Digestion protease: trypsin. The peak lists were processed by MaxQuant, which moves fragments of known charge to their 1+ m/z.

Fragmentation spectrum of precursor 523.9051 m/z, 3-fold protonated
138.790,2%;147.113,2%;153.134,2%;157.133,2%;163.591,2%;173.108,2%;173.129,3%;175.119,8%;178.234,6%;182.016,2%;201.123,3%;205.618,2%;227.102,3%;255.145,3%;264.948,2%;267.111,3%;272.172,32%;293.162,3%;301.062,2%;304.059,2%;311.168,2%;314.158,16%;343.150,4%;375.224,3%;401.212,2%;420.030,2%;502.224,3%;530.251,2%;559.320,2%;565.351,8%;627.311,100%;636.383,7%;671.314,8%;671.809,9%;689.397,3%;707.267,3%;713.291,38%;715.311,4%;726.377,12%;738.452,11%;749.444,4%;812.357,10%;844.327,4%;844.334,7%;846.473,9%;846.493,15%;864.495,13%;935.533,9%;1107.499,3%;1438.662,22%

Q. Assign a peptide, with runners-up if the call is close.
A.
1) MPSFDEHVPEEPR [99%]

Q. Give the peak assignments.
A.
ion	m/z
y_5	627.311
internal PSFDEH	713.291
y_2	272.172
y_12	1438.662
y_5^2	314.158
y_6	726.377
y_11^2	671.314
y_1	175.119
b_7	844.327
y_2-NH3	255.145
b_6	707.267
y_9	1107.499
internal PE	227.102
y_4	530.251
y_3	401.212

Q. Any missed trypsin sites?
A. There are none.

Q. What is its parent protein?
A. Multiple epidermal growth factor-like domains protein 8 (LOC113506964, A0A7E5WZF8, Trichoplusia ni), residues 2570 to 2582.

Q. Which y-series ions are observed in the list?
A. y1, y2, y3, y4, y5, y6, y9, y11 and y12.